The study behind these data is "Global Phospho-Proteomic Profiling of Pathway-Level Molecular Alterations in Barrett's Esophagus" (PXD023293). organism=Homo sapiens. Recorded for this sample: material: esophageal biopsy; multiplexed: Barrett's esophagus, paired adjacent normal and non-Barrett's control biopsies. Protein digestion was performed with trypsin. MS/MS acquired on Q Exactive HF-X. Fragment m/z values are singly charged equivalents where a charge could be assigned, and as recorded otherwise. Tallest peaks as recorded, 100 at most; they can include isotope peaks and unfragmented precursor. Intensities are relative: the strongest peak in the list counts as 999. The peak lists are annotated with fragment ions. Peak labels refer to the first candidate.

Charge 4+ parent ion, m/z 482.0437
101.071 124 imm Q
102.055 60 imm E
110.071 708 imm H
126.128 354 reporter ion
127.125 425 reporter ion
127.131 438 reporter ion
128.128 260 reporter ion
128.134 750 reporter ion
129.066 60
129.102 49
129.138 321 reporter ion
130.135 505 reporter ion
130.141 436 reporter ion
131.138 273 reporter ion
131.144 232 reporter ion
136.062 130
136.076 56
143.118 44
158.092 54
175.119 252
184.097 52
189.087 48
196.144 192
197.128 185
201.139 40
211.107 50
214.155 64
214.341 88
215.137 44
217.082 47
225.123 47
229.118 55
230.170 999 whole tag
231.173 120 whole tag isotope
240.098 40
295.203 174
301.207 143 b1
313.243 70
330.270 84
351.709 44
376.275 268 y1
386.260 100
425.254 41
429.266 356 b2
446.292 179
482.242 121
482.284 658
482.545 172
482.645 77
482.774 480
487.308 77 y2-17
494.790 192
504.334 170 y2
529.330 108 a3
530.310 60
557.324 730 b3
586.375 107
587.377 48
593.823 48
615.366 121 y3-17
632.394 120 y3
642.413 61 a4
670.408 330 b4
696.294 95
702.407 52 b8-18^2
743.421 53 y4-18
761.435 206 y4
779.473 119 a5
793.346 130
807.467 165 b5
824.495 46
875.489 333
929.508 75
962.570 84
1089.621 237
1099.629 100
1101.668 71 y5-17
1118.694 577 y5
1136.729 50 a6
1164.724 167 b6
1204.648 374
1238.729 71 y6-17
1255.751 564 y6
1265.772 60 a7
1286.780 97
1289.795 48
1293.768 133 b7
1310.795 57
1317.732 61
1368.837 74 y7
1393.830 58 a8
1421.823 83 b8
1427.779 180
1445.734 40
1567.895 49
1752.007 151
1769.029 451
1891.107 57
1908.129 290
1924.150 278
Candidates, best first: {"(+229.16)-AQQLHK(+229.16)EQQK(+229.16)": "99%"}
Modifications: a TMT 6/10/11-plex tag on the N-terminus, a TMT 6/10/11-plex tag on K6 and a TMT 6/10/11-plex tag on K10; Chemical formula: C76[13C]12H148N21[15N]3O23; Share of listed intensity explained: 59%; Backbone bonds with an ion: 9 of 9; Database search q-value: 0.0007; Protein: Cytochrome c oxidase assembly factor 7 (COA7, Q96BR5); Protein positions: 214-223; Taxon: Homo sapiens; Measured neutral mass: 1924.146 Da; Order not fixed by the main ion series: none